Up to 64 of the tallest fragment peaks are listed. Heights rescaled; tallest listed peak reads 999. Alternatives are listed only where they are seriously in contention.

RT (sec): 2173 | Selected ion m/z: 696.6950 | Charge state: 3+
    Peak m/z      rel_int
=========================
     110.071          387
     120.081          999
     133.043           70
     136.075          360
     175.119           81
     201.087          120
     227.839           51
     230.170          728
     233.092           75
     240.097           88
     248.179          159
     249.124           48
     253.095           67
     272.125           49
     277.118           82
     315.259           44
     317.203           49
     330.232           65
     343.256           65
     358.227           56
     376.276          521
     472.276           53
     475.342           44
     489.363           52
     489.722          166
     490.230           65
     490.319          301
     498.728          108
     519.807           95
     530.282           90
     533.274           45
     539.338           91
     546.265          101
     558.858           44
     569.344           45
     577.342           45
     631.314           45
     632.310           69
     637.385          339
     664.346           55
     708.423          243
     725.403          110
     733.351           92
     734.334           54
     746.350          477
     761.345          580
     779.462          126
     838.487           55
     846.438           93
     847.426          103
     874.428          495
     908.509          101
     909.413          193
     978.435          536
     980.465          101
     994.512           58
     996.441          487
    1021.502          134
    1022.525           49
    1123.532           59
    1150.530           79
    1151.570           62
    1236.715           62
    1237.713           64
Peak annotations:
y1 +K(+229.16) 376.276
y2 +N 490.319
y3 +F 637.385
y4 +A 708.423
y5 +A 779.462
y6 +E 908.509
b3 +(+229.16)-NAD 530.282
b5 +TD 746.350
b6 +Y 909.413
b7 +S 996.441
b7-H2O 978.435
int(AE) 201.087
int(AEA) 272.125
immonium F 120.081
immonium Y 136.075
intact tag 230.170
Interpretation: (+229.16)-NADTDYSIAEAAFNK(+229.16), probability 0.99
Formula: C86[13C]8H144N20[15N]2O31
Monoisotopic mass: 2087.0577 Da
Matched intensity: 54%
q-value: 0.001
Source protein: Maltose/maltodextrin-binding periplasmic protein (malE, P0AEX9)
Protein positions: 231-245
Protein's organism: Escherichia coli
Neutral mass: 2087.063 Da
Peptide ends: one end was not made by the enzyme
Residues whose order the peaks leave open: N1-D3, T4-D5, I8-A9

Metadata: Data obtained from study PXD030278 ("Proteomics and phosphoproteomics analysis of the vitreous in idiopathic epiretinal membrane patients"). Organism(s): Homo sapiens. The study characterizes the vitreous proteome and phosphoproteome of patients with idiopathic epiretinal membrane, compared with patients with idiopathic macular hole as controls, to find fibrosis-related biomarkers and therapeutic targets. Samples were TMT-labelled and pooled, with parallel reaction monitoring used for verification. The sample: material: vitreous humor. The protease used was trypsin. The peptide ions were fragmented by HCD; the mass spectrometer was Orbitrap Exploris 480.